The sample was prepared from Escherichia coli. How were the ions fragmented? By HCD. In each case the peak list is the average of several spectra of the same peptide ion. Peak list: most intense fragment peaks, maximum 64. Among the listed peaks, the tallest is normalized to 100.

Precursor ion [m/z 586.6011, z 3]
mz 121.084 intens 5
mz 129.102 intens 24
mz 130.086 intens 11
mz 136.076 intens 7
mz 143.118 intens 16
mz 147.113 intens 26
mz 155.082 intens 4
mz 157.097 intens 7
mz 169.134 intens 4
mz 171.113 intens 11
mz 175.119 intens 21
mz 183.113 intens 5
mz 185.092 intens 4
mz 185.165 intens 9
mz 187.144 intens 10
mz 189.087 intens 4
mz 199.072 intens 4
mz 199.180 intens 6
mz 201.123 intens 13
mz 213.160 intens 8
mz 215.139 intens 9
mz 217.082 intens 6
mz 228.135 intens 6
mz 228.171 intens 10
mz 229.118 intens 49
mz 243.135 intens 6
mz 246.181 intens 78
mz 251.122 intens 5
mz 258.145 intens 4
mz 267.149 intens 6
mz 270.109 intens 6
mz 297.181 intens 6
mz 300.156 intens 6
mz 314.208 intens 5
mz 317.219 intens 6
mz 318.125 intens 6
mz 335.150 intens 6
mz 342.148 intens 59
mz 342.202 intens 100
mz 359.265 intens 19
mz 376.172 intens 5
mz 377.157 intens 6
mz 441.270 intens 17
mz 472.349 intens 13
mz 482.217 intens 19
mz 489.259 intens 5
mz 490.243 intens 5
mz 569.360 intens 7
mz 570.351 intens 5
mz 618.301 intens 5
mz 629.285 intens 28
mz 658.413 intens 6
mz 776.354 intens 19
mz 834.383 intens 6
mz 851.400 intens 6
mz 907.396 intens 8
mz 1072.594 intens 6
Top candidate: QQHIQSEMFFFC(+57.02)R, 99%
Calculated mass: 1756.7814 Da
Intensity explained: 18%
Cleavages seen: 6 of 12
Species: Escherichia coli
Order not shown by the fragments: Q1-E7
Peaks accounted for:
175.119	y1 +R
335.150	y2 +C(+57.02)
482.217	y3 +F
629.285	y4 +F
776.354	y5 +F
907.396	y6 +M
851.400	b7
318.125	y2-NH3
376.172	b3-H2O
377.157	b3-NH3
489.259	b4-H2O
490.243	b4-NH3
618.301	b5-NH3